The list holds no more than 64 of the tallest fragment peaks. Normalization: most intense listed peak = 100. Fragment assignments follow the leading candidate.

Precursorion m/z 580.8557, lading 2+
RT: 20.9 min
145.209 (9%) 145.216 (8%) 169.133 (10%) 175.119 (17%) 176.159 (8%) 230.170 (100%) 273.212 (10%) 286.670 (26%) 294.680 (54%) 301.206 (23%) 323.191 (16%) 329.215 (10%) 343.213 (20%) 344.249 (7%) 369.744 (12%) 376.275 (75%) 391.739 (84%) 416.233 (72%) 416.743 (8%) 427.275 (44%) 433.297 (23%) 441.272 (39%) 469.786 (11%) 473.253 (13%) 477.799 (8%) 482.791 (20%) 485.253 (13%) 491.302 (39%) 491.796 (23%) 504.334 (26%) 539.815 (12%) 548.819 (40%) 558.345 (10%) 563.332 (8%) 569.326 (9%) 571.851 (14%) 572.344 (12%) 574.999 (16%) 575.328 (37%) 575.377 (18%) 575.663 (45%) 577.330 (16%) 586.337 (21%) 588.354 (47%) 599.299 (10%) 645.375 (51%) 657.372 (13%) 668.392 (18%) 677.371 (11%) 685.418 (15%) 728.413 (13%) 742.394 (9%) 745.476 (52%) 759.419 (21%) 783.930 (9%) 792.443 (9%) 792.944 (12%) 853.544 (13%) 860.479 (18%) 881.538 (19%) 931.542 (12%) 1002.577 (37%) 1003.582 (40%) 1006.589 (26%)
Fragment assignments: {"y1 +K(tmt)": 376.275, "y2 +G": 433.297, "y3 +A": 504.334, "y6 +GLA": 745.476, "b1 +(tmt)-A": 301.206, "b2 +D": 416.233, "b3 +G": 473.253, "b4 +L": 586.337, "b5 +A": 657.372, "b6 +A": 728.413, "y4-17": 558.345, "a1": 273.212, "parent-18(2+)": 571.851, "parent-17(2+)": 572.344, "cleaved tag": 230.170}
Best candidate: (tmt)-ADGLAAGK(tmt) (0.99)
PTMs: a TMT 6/10/11-plex tag on the N-terminus and a TMT 6/10/11-plex tag on K8
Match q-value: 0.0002
Looks chimeric with: (tmt)-RGELPVTNGPDK(tmt), charge 3, m/z 581.01; its peaks: y2 491.302, y3 588.354, y4 645.375, b4 685.418, y5 759.419, b6 881.538

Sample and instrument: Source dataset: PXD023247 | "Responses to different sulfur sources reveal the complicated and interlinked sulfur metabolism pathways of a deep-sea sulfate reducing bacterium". The sample comes from Oceanidesulfovibrio marinus. Sample details: run type: fraction series; strain: CS1; material: cells. Proteins were subjected to digestion with trypsin. Which instrument and fragmentation? Q Exactive Plus and HCD.